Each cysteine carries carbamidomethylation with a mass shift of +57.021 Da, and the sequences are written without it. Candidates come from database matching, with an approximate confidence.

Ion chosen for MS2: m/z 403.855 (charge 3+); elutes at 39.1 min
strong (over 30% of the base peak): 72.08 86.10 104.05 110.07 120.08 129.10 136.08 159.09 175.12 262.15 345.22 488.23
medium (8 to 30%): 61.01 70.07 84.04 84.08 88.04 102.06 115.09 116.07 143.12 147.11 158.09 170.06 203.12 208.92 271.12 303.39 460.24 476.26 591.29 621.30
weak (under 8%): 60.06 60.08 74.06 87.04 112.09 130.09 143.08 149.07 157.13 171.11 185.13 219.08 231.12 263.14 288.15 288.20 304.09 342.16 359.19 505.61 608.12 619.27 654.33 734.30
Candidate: MRAEMDMGLR, confident
Modifications: none | Matched intensity: 50% | Cleavages seen: 8 of 9 | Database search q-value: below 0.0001 | Protein match: hexokinase (HK1, A0ABI7Y7U3) | Residues: 630-639 | Protein's organism: Felis catus | Order not fixed by the main ion series: M1-R2
Interpreted peaks: 84.04 Imm-E-H2O, 86.10 Imm-L/I, 88.04 Imm-D, 102.06 Imm-E, 104.05 Imm-M, 112.09 Imm-R-NH3, 143.12 internal-GL-CO, 158.09 y1-NH3, 171.11 internal-GL, 175.12 y1, 271.12 b2-NH3, 288.15 b2, 288.20 y2, 304.09 internal-DMG, 342.16 b3-NH3, 345.22 y3, 359.19 b3, 460.24 a4, 476.26 y4, 488.23 b4, 591.29 y5, 619.27 b5, 734.30 b6

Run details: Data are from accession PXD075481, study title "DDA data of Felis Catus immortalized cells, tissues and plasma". The origin of the sample is Felis catus. Recorded for this sample: material: brain tissue; health: healthy. Proteolysis: trypsin. Spectra were acquired by HCD fragmentation; the instrument was Q Exactive HF.